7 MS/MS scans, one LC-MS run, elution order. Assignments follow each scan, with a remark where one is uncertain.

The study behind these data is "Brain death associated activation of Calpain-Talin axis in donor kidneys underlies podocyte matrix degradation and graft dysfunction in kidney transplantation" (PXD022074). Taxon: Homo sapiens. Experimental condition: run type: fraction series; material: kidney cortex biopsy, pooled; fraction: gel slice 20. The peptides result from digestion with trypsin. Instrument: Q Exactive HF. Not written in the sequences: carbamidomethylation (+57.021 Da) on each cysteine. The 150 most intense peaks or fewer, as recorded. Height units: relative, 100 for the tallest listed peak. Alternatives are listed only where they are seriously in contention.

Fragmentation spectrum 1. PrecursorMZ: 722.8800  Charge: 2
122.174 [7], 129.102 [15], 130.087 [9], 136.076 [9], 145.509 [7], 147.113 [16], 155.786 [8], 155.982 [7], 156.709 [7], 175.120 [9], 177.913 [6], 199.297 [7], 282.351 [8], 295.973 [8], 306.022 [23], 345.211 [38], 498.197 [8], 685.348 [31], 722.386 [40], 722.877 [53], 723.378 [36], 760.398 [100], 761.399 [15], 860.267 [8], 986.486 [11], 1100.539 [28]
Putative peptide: (+26)-VRYSLDPENPTK
Probability: 0.30
Fragment assignments: 129.102 y1-H2O; 130.087 y1-NH3; 136.076 Y immonium; 147.113 y1; 345.211 y3; 685.348 y6; 722.877 prec(2+); 723.378 prec(2+) iso1; 760.398 b6; 761.399 b6 iso1; 986.486 b8; 1100.539 b9

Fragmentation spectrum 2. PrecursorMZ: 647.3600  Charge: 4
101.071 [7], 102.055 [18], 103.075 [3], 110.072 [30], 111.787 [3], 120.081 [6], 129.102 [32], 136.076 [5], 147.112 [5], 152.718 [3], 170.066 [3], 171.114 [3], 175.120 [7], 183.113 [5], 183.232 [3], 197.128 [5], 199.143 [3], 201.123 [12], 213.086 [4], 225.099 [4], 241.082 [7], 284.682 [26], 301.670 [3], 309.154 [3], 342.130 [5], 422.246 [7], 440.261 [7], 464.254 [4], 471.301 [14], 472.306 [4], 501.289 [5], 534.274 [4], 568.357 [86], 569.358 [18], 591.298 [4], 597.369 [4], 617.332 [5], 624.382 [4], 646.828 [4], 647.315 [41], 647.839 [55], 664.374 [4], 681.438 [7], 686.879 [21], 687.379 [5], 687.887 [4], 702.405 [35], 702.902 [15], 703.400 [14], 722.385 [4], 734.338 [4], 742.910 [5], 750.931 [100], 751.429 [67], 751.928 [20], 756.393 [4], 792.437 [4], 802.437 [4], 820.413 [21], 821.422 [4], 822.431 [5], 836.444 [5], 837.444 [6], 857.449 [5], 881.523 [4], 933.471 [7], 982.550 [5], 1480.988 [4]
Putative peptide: EVKQLQEETPPGGPLTEALPPARK with an M+1 precursor
Probability: 0.90
Backbone bonds with an ion: 8 of 23
Organism: Homo sapiens
Residues the ladder does not order: E1-T9, P11-L15, E17-A18, P21-R23
Fragment assignments: 101.071 Q immonium; 102.055 a1; 129.102 y1-H2O; 147.112 y1; 201.123 a2; 284.682 y5(2+); 309.154 PPGG internal; 471.301 y4; 472.306 y4 iso1; 534.274 b9-H2O(2+); 568.357 y5; 569.358 y5 iso1; 681.438 y6; 702.405 y14(2+); 702.902 y14(2+) iso1; 703.400 y14(2+) iso2; 750.931 y15(2+); 751.429 y15(2+) iso1; 751.928 y15(2+) iso2; 792.437 y16-H2O(2+); 837.444 b7-H2O; 857.449 y17-NH3(2+); 881.523 y8; 982.550 y9

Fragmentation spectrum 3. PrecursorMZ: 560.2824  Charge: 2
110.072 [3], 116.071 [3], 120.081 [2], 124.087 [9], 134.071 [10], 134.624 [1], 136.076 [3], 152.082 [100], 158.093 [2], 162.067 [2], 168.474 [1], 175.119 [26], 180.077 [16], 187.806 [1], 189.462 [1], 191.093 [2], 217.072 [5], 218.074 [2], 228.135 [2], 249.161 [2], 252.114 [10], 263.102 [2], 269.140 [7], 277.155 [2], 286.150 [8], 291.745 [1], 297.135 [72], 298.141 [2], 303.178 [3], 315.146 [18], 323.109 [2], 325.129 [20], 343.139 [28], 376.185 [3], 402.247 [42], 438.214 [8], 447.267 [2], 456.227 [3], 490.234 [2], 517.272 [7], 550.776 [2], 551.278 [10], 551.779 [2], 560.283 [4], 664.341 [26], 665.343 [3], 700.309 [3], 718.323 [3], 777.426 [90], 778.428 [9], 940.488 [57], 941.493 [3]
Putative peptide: (ac)-HYLFDVQR
Probability: 0.90
Backbone bonds with an ion: 7 of 7
Organism: Homo sapiens
Residues the ladder does not order: none
Fragment assignments: 110.072 H immonium; 120.081 F immonium; 136.076 Y immonium; 152.082 a1; 158.093 y1-NH3; 175.119 y1; 180.077 b1; 228.135 VQ internal; 249.161 YL-CO internal; 263.102 FD internal; 277.155 YL internal; 286.150 y2-NH3; 303.178 y2; 315.146 a2; 325.129 b2-H2O; 343.139 b2; 376.185 LFD internal; 402.247 y3; 438.214 b3-H2O; 456.227 b3; 490.234 FDVQ internal; 517.272 y4; 551.278 prec-H2O(2+); 551.779 prec-H2O(2+) iso1; 560.283 prec(2+); 664.341 y5; 665.343 y5 iso1; 700.309 b5-H2O; 718.323 b5; 777.426 y6; 778.428 y6 iso1; 940.488 y7; 941.493 y7 iso1

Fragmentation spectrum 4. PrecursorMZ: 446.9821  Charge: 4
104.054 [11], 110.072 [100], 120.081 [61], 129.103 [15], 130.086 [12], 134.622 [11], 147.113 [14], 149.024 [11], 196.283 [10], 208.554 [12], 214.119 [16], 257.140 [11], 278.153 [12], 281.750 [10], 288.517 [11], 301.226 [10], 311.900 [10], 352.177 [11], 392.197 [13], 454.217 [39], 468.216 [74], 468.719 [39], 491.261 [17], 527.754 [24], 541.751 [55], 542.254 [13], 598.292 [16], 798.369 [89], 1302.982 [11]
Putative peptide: (+26)-YREWHHFLVVNMK
Probability: 0.85
Backbone bonds with an ion: 8 of 12
Organism: Homo sapiens
Residues the ladder does not order: Y1-H5
Fragment assignments: 104.054 M immonium; 110.072 H immonium; 120.081 F immonium; 129.103 y1-H2O; 130.086 y1-NH3; 147.113 y1; 214.119 VN internal; 278.153 y2; 392.197 y3; 468.216 b6(2+); 468.719 b6(2+) iso1; 491.261 y4; 541.751 b7(2+); 542.254 b7(2+) iso1; 598.292 b8(2+); 798.369 b5

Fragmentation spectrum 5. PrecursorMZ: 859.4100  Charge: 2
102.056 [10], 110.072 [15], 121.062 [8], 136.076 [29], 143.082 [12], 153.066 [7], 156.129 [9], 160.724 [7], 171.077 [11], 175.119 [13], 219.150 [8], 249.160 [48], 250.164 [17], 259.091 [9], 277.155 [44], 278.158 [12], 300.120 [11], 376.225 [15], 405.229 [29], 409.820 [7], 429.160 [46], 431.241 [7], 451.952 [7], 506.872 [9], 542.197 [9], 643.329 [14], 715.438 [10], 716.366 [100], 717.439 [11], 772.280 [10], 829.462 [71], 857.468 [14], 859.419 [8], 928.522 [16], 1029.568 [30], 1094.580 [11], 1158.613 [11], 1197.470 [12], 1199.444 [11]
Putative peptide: (ac)-GAEEMETVIPVDVMR
Probability: 0.85
Backbone bonds with an ion: 10 of 14
Organism: Homo sapiens
Residues the ladder does not order: G1-A2, P10-D12, V13-M14
Fragment assignments: 102.056 E immonium; 143.082 a2; 153.066 b2-H2O; 171.077 b2; 175.119 y1; 259.091 EE internal; 300.120 b3; 405.229 y3; 429.160 b4; 542.197 b5-H2O; 716.366 y6; 772.280 b7-H2O; 829.462 y7; 928.522 y8; 1029.568 y9; 1158.613 y10

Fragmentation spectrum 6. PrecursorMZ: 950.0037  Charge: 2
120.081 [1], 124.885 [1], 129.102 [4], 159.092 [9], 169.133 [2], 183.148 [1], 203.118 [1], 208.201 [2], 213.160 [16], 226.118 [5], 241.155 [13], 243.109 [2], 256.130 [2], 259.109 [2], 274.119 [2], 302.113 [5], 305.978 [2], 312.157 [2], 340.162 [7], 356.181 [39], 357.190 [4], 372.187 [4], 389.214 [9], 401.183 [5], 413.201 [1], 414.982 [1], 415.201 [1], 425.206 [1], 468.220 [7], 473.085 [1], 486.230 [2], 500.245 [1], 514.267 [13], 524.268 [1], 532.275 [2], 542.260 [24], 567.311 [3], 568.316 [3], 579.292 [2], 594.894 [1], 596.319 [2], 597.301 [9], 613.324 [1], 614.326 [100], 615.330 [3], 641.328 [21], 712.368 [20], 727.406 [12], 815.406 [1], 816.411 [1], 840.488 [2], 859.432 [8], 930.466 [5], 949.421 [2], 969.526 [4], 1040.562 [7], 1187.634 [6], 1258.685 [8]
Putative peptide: (+26)-TIDWVAFAEIIPQNQK
Probability: 0.90
Backbone bonds with an ion: 11 of 15
Organism: Homo sapiens
Residues the ladder does not order: T1-I2, P12-Q13, N14-K16
Fragment assignments: 120.081 F immonium; 129.102 y1-H2O; 159.092 W immonium; 213.160 a2; 226.118 PQ internal; 241.155 b2; 243.109 QN internal; 274.119 DW-CO internal; 302.113 DW internal; 340.162 PQN internal; 356.181 b3; 357.190 WVA internal; 372.187 y3-NH3; 389.214 y3; 401.183 DWV internal; 468.220 PQNQ internal; 500.245 y4-NH3; 514.267 a4; 542.260 b4; 597.301 y5-NH3; 614.326 y5; 615.330 y5 iso1; 641.328 b5; 712.368 b6; 727.406 y6; 840.488 y7; 859.432 b7; 930.466 b8; 969.526 y8; 1040.562 y9; 1187.634 y10; 1258.685 y11

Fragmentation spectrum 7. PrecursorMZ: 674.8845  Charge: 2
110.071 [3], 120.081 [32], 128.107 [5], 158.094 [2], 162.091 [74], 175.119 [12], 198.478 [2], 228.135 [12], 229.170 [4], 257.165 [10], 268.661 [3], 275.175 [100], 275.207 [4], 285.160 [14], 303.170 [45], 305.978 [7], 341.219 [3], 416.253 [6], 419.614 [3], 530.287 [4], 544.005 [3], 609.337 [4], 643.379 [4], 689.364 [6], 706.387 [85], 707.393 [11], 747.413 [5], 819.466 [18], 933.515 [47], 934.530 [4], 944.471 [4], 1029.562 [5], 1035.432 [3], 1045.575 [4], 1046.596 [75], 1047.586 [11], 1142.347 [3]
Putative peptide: (ac)-FILNLPTFSVR
Probability: 0.70
Fragment assignments: 120.081 F immonium; 158.094 y1-NH3; 162.091 a1; 175.119 y1; 228.135 LN internal; 275.175 a2; 285.160 b2-H2O; 303.170 b2; 341.219 ILN internal; 416.253 b3; 609.337 y5; 643.379 b5; 689.364 y6-NH3; 706.387 y6; 707.393 y6 iso1; 819.466 y7; 933.515 y8; 1029.562 y9-NH3; 1046.596 y9